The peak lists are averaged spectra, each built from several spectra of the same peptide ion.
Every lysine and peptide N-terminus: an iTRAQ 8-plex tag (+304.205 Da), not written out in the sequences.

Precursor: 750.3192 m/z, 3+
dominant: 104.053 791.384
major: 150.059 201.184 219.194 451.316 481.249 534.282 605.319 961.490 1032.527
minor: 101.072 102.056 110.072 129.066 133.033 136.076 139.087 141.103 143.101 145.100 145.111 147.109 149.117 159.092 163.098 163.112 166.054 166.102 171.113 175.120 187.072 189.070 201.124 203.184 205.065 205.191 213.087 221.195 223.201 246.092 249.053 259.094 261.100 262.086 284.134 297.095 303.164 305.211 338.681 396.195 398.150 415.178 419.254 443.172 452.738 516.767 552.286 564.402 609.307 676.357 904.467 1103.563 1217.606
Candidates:
* NDAADLGAAGGMGGMGGMGGM[Oxidation]M - 0.35
* NDAADLGAAGGMGGMGGMGGMM[Oxidation] - 0.25
* NDAADLGAAGGM[Oxidation]GGMGGMGGMM - 0.15
* NDAADLGAAGGMGGMGGM[Oxidation]GGMM - 0.15
Protein: Chaperonin GroEL (groEL, P0A6F5) | Protein's organism: Escherichia coli
Fragment assignments for the leading candidate:
150.059  y1 +M
297.095  y2 +M[Oxidation]
419.254  b1 +N
534.282  b2 +D
605.319  b3 +A
676.357  b4 +A
791.384  b5 +D
904.467  b6 +L
961.490  b7 +G
1032.527  b8 +A
1103.563  b9 +A
1217.606  b11 +GG
246.092  internal GGM
262.086  internal GGM[Oxidation]
104.053  immonium M
305.211  whole tag

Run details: Biological source: Escherichia coli. Ions fragmented via HCD.